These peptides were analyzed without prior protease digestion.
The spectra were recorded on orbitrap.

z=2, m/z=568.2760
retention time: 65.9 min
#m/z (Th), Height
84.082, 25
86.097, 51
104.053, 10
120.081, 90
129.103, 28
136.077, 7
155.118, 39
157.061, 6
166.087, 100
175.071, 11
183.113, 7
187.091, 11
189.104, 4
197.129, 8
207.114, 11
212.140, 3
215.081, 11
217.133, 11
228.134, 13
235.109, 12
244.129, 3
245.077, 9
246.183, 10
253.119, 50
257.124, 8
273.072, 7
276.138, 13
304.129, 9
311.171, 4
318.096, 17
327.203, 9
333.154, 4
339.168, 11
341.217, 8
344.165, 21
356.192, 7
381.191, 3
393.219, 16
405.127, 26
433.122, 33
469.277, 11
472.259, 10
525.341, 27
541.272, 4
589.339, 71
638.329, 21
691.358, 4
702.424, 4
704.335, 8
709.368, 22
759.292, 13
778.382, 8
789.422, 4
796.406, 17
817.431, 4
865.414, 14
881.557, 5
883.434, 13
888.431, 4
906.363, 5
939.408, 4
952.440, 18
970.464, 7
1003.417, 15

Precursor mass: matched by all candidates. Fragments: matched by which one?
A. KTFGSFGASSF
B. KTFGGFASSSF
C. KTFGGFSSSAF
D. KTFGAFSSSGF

B
Matching the b and y ions to the spectrum gives 5 for A, 7 for B, 3 for C and 2 for D.

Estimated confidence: 99%
Peak identities: 84.082 is immonium K-NH3 | 120.081 is immonium F | 166.087 is y1 | 212.140 is b2-H2O | 235.109 is y2-H2O | 253.119 is y2 | 638.329 is b6 | 691.358 is b7-H2O | 709.368 is b7 | 796.406 is b8 | 865.414 is b9-H2O | 883.434 is b9 | 970.464 is b10